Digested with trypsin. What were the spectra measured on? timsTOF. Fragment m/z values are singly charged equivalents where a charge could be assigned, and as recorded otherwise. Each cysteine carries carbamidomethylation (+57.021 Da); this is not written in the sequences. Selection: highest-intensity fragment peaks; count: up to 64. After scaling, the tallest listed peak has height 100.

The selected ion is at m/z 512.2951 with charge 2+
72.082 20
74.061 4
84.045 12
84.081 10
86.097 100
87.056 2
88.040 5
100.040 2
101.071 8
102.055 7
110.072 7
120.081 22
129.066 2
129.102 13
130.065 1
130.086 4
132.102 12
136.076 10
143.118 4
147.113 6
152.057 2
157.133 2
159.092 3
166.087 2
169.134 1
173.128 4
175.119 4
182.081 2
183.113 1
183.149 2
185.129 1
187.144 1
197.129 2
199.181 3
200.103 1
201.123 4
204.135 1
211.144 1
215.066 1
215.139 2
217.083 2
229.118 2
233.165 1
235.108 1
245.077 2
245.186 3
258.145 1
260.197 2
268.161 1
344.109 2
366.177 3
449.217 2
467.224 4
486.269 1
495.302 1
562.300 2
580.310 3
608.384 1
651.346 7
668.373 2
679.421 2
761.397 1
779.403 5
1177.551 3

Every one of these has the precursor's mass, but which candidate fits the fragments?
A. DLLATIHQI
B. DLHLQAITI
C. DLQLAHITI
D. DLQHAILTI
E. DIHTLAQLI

E, which is DIHTLAQLI. The matched b and y ions number 2 for A, 3 for B, 2 for C, 2 for D and 8 for E.

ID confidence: 99%
Peak identities:
* 74.061 = imm(T)
* 84.045 = imm(Q-NH3)
* 86.097 = imm(L/I)
* 88.040 = a1+
* 101.071 = imm(Q)
* 110.072 = imm(H)
* 132.102 = y1+
* 157.133 = int LA-CO
* 185.129 = int LA
* 187.144 = int TL-CO
* 197.129 = int TL-H2O
* 200.103 = int AQ
* 201.123 = a2+
* 215.139 = int TL
* 229.118 = b2+
* 245.186 = y2+
* 366.177 = b3+
* 449.217 = b4-H2O+
* 467.224 = b4+
* 562.300 = b5-H2O+
* 580.310 = b5+
* 651.346 = b6+
* 761.397 = b7-H2O+
* 779.403 = b7+